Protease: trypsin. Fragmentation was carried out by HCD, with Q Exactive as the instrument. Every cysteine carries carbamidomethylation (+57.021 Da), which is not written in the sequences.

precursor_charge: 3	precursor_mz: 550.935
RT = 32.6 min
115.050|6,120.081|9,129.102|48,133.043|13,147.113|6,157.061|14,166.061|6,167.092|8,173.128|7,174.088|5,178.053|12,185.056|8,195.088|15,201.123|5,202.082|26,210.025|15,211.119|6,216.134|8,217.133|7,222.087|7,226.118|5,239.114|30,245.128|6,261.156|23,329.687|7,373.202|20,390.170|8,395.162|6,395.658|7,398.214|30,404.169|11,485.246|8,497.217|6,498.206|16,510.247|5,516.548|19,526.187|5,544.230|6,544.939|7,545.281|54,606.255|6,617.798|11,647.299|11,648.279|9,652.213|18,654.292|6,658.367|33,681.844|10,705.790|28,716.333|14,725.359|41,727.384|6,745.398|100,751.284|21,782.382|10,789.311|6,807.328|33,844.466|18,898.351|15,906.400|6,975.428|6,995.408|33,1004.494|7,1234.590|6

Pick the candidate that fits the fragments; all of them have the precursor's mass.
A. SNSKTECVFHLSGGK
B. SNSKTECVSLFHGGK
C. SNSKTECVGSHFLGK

It is B, SNSKTECVSLFHGGK. How many b and y ions match? 16 for A, 21 for B and 15 for C.

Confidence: 99%
Peak assignments: 115.050 is int(GG); 120.081 is Imm-F; 129.102 is y1-H2O; 133.043 is Imm-C(cam); 147.113 is y1; 167.092 is int(HG-CO); 173.128 is int(SL-CO); 174.088 is a2; 185.056 is b2-NH3; 195.088 is int(HG); 201.123 is int(SL); 202.082 is b2; 216.134 is int(SK); 261.156 is y3; 329.687 is y6(2+); 373.202 is y7(2+); 395.162 is b7-H2O(2+); 395.658 is b7-NH3(2+); 398.214 is y4; 404.169 is b7(2+); 485.246 is int(SLFH); 497.217 is b9(2+); 545.281 is y5; 617.798 is y11(2+); 647.299 is b6; 658.367 is y6; 681.844 is y12(2+); 725.359 is y13(2+); 727.384 is y7-H2O; 745.398 is y7; 782.382 is y14(2+); 789.311 is b7-H2O; 807.328 is b7; 844.466 is y8; 906.400 is b8; 975.428 is b9-H2O; 1004.494 is y9; 1234.590 is y11